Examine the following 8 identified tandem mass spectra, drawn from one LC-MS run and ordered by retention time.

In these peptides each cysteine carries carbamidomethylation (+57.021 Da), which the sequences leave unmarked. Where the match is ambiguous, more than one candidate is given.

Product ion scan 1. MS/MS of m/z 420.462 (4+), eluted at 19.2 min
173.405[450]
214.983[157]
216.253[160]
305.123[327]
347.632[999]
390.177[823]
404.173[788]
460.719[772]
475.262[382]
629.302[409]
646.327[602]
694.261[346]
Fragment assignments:
y4: 475.262
y6: 646.327
b6: 694.261
b6++: 347.632
b7++: 404.173
b8++: 460.719
y6-NH3: 629.302
Assignment: HCMAHGILLGNDGRK, probability 90%
Cleavages seen: 5 of 14

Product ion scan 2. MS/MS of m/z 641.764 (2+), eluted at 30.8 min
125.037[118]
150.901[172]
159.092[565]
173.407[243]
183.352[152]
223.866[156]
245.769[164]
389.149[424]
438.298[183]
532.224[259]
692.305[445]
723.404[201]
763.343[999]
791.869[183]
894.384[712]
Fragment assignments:
y5: 692.305
y6: 763.343
y7: 894.384
b3: 389.149
y8-NH3++: 532.224
immonium W: 159.092
Assignment: SDWMAMEQER, probability 90%
Cleavages seen: 3 of 9

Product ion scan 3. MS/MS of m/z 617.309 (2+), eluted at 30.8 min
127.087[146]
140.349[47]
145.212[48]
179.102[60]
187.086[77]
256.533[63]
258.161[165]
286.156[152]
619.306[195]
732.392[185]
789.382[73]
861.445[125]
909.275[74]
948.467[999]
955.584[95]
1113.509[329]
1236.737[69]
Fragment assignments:
y5: 619.306
y6: 732.392
y8: 948.467
b2: 286.156
a2: 258.161
Assignment: VWSELSEEVR, probability 90%
Cleavages seen: 3 of 9

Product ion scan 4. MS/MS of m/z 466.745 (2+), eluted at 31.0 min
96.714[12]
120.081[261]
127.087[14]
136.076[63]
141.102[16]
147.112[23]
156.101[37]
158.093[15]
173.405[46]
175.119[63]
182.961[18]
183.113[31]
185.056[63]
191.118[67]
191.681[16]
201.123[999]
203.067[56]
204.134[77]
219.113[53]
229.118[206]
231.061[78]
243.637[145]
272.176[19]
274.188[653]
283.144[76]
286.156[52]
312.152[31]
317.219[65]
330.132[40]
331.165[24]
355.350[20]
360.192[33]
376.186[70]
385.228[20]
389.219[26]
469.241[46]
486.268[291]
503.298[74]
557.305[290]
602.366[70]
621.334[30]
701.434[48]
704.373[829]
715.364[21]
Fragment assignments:
y1: 175.119
y2: 274.188
y3: 389.219
y4: 486.268
y4++: 243.637
y5: 557.305
y6: 704.373
b2: 229.118
b3: 376.186
y1-NH3: 158.093
y4-NH3: 469.241
a2: 201.123
internal FA-CO: 191.118
internal FA: 219.113
immonium F: 120.081
Assignment: DIFAPDVR, probability 99%
Cleavages seen: 6 of 7

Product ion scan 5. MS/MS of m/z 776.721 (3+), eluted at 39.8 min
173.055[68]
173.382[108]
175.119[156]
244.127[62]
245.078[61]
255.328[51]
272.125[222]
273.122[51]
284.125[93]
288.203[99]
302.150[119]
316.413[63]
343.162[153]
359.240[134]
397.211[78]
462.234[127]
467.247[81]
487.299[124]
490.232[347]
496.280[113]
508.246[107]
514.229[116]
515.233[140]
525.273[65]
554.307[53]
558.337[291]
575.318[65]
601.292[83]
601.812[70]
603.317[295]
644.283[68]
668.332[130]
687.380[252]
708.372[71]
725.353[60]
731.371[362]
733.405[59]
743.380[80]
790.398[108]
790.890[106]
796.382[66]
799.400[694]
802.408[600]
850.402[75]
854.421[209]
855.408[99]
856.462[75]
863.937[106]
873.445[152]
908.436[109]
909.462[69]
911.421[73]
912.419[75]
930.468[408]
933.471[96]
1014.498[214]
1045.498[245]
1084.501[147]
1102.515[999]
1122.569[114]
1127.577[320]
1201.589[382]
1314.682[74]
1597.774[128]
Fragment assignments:
y1: 175.119
y2: 288.203
y3: 359.240
y4: 487.299
y5: 558.337
y6: 687.380
y7: 802.408
y8: 873.445
y9: 930.468
y10: 1045.498
y11: 1102.515
y12: 1201.589
y12++: 601.292
y13: 1314.682
y16: 1597.774
y16++: 799.400
b2: 173.055
b3: 272.125
b4: 343.162
b5: 490.232
b6: 603.317
b7: 731.371
b10: 1014.498
b11: 1127.577
y11-H2O: 1084.501
y16-H2O++: 790.398
y16-NH3++: 790.890
y17-H2O++: 854.421
a3: 244.127
a5: 462.234
a6: 575.318
internal DE: 245.078
internal PGE: 284.125
internal PGEI: 397.211
internal PGEIV: 496.280
Assignment: DGVAFIQPGEIVGDGADEAQAIR, probability 99%
Cleavages seen: 19 of 22

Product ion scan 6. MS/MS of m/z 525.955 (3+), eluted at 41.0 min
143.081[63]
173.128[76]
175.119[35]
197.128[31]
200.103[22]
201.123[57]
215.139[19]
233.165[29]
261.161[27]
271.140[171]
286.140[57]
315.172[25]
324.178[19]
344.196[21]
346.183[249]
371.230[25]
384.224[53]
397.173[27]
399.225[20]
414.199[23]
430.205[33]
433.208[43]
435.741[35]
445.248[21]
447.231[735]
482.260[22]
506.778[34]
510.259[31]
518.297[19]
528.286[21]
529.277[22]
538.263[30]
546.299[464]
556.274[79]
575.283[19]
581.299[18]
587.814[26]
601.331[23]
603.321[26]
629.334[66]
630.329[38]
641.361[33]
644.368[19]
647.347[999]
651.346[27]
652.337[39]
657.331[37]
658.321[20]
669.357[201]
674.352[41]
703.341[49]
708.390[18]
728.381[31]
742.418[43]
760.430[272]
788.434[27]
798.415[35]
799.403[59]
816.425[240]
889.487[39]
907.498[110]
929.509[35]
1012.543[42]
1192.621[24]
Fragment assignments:
y1: 175.119
y3: 346.183
y4: 447.231
y5: 546.299
y6: 647.347
y6++: 324.178
y7: 760.430
y8: 907.498
b2: 143.081
b3: 271.140
b4: 384.224
b6: 556.274
b7: 669.357
b8: 816.425
b9: 929.509
y4-NH3: 430.205
y5-H2O: 528.286
y5-NH3: 529.277
y6-H2O: 629.334
y6-H2O++: 315.172
y7-H2O: 742.418
y8-H2O: 889.487
y8-H2O++: 445.248
y11-H2O++: 587.814
y13-H2O++: 708.390
b6-H2O: 538.263
b7-H2O: 651.346
b8-H2O: 798.415
b8-NH3: 799.403
b10-H2O: 1012.543
a7: 641.361
a8: 788.434
internal TV-CO: 173.128
internal IT-H2O: 197.128
internal AQ: 200.103
internal TV: 201.123
internal IT: 215.139
internal IF-CO: 233.165
internal IF: 261.161
internal IGD: 286.140
internal IGDI: 399.225
internal QIGD: 414.199
internal GDIF: 433.208
Assignment: AAQIGDIFITVTGNR, probability 99%
Cleavages seen: 11 of 14

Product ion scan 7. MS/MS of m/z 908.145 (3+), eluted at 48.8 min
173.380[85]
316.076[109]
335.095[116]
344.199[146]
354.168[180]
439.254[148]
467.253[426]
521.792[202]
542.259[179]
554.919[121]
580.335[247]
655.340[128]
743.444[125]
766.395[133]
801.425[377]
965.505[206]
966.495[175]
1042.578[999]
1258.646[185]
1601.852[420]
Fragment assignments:
y7: 743.444
y10: 1042.578
y10++: 521.792
y12: 1258.646
y15: 1601.852
y15++: 801.425
b3: 354.168
b4: 467.253
b5: 580.335
b7: 766.395
b9: 965.505
a4: 439.254
internal PVF: 344.199
Assignment: [Gln->pyro-Glu]-QLEILGEQAGVPVFSEPTTPVEVATK, probability 90%
Cleavages seen: 9 of 25

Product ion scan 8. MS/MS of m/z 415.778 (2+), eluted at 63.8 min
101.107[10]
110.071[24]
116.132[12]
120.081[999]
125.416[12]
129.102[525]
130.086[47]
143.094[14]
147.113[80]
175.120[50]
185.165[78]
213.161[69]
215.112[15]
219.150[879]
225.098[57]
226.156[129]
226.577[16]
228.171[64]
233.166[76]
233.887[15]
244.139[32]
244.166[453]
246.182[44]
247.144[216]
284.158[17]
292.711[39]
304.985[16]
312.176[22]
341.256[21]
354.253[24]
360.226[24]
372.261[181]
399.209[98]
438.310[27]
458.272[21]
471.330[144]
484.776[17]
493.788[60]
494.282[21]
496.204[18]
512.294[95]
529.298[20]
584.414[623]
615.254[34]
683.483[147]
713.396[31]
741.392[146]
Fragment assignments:
y1: 147.113
y2: 244.166
y3: 372.261
y4: 471.330
y5: 584.414
y5++: 292.711
y6: 683.483
b2: 247.144
b3: 360.226
y1-H2O: 129.102
y1-NH3: 130.086
y2-H2O: 226.156
y3-H2O: 354.253
a2: 219.150
internal VL-CO: 185.165
internal VL: 213.161
internal VK: 228.171
internal LVK: 341.256
internal LVKP: 438.310
immonium K: 101.107
immonium F: 120.081
Assignment: FVLVKPK, probability 99%
Cleavages seen: 6 of 6

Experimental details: Organism(s): Ferrimicrobium acidiphilum DSM 19497. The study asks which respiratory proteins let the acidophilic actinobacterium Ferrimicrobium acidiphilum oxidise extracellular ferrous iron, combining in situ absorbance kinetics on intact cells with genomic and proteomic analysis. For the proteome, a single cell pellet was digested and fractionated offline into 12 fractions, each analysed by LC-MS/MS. Conditions of this sample: strain: DSM 19497; material: cells. Proteins were digested with trypsin. The instrument was Orbitrap Fusion, and the fragmentation method was HCD.